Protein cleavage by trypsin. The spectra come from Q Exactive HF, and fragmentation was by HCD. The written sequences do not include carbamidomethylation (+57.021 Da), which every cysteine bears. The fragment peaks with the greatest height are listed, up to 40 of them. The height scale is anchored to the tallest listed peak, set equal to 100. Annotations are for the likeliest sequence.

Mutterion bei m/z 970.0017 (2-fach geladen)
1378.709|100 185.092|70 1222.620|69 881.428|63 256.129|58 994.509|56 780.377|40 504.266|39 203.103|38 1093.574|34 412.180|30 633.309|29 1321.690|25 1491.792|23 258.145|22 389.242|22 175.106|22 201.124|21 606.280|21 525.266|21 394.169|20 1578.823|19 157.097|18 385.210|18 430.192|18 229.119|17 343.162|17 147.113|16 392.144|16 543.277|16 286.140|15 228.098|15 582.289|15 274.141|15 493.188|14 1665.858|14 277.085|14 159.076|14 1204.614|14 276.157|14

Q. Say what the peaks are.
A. {"y1 +K": 147.113, "y2 +E": 276.157, "y3 +L": 389.242, "y4 +D": 504.266, "y5 +E": 633.309, "y6 +F": 780.377, "y7 +T": 881.428, "y8 +L": 994.509, "y9 +V": 1093.574, "y10 +E": 1222.620, "y11 +V": 1321.690, "y12 +G": 1378.709, "y13 +L": 1491.792, "y14 +S": 1578.823, "y15 +S": 1665.858, "b2 +TT": 203.103, "b3 +A": 274.141, "y2-H2O": 258.145, "y10-H2O": 1204.614, "b2-H2O": 185.092, "b3-H2O": 256.129, "b4-H2O": 343.162, "b5-H2O": 430.192, "b6-H2O": 543.277, "a2": 175.106, "internal GV": 157.097, "internal AS": 159.076, "internal SL": 201.124, "internal VE": 229.119, "internal GVE": 286.140, "internal GVEV": 385.210, "internal FED": 392.144}

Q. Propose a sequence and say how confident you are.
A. TTASSLGVEVLTFEDLEK
Confidence: confident, 99%
Other candidates: none found

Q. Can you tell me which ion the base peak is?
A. m/z 1378.709 is identified as y12, representing the last 12 residues (GVEVLTFEDLEK), charge 1+.

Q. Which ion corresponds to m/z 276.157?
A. mz=276.157; ion=y2; description=the last 2 residues (EK), charge 1+

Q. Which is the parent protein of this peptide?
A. Long-chain-fatty-acid--CoA ligase (acs-13, V6CLI5, Caenorhabditis elegans), residues 264 to 281.